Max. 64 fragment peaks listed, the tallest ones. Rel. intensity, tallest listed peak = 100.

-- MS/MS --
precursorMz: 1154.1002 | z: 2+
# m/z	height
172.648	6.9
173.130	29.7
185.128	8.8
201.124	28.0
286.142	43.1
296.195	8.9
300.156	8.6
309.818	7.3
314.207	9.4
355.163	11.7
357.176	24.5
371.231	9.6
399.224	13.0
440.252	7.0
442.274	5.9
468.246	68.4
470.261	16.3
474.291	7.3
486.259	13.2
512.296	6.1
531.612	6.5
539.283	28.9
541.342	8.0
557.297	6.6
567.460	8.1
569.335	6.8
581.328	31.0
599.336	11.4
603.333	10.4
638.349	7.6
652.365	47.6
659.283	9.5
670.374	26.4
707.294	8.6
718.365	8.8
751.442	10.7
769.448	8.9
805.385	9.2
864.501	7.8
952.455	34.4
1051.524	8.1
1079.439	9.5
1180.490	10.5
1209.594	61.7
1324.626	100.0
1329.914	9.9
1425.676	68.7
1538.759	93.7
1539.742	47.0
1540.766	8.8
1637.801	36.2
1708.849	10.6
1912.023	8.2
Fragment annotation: 474.291 = y(4), 603.333 = y(5) +E, 718.365 = y(6) +D, 805.385 = y(7) +S, 952.455 = y(8) +F, 1051.524 = y(9) +V, 1209.594 = y(11) +GT, 1324.626 = y(12) +N(+0.98), 1425.676 = y(13) +T, 1538.759 = y(14) +L, 1637.801 = y(15) +V, 1708.849 = y(16) +A, 201.124 = b(2) +SI, 314.207 = b(3) +L, 371.231 = b(4) +G, 486.259 = b(5) +D, 599.336 = b(6) +L, 670.374 = b(7) +A, 769.448 = b(8) +V, 296.195 = b(3)-H2O, 468.246 = b(5)-H2O, 581.328 = b(6)-H2O, 652.365 = b(7)-H2O, 751.442 = b(8)-H2O, 173.130 = a(2), 185.128 = internal LA, 286.142 = internal LGD, 300.156 = internal DLA, 357.176 = internal GDLA, 399.224 = internal ILGD
Top hit: SILGDLAVLTN(+0.98)GTVFSDELDVK
Match confidence: 99%
Could also be: none in contention
Elemental formula: C102H167N23O37 | Theoretical neutral mass: 2306.1893 Da | Mass error: -1.5 ppm | Measured neutral mass: 2306.186 Da | Stretches of unproven order: S1-I2, G12-T13, L19-K22

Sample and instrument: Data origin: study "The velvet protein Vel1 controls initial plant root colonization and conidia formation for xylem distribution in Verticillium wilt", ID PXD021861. In terms of species, the sample is from Verticillium dahliae JR2. Conditions of this sample: strain: JR2; material: mycelium; medium: potato dextrose medium; time: 72 h growth; extract: GFP-Trap affinity pull-down. Cleavage enzyme: trypsin. These spectra were measured on Q Exactive HF. Note that fragments of known charge are reported as if singly charged.